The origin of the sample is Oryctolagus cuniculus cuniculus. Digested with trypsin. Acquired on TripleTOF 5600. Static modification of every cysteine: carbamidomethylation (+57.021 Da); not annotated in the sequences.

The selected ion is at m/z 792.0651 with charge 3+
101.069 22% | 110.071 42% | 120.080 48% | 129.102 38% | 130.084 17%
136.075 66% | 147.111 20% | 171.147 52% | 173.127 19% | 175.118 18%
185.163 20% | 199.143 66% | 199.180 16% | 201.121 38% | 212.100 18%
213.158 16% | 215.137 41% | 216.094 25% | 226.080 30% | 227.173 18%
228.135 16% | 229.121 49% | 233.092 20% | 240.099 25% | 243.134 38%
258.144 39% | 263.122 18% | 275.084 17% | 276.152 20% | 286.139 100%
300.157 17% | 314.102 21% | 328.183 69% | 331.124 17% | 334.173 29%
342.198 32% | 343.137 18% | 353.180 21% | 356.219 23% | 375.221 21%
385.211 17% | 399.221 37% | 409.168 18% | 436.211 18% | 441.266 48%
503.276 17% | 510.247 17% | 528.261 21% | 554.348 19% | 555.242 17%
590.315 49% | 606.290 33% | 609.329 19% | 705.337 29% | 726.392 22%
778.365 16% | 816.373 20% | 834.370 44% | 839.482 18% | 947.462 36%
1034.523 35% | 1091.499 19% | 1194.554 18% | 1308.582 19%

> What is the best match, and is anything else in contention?
VVELLGDIVQNCSLEDSQVEK (99%)

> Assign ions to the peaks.
101.069 is immonium Q, 129.102 is y1-18, 130.084 is y1-17, 147.111 is y1, 171.147 is a2, 199.143 is b2, 243.134 is y4-18^2, 258.144 is y2-18, 276.152 is y2, 286.139 is int LGD, 328.183 is b3, 331.124 is int DSQ, 342.198 is int VEL, 353.180 is y6^2, 375.221 is y3, 399.221 is int LLGD, 441.266 is b4, 503.276 is y4, 554.348 is b5, 590.315 is y5, 705.337 is y6, 726.392 is b7, 816.373 is y7-18, 834.370 is y7, 839.482 is b8, 947.462 is y8, 1194.554 is y10, 1308.582 is y11

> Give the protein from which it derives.
Cytochrome b-c1 complex subunit 1, mitochondrial (UQCRC1, A0A5F9DIE5), residues 143 to 163.

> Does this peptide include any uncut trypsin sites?
There are none.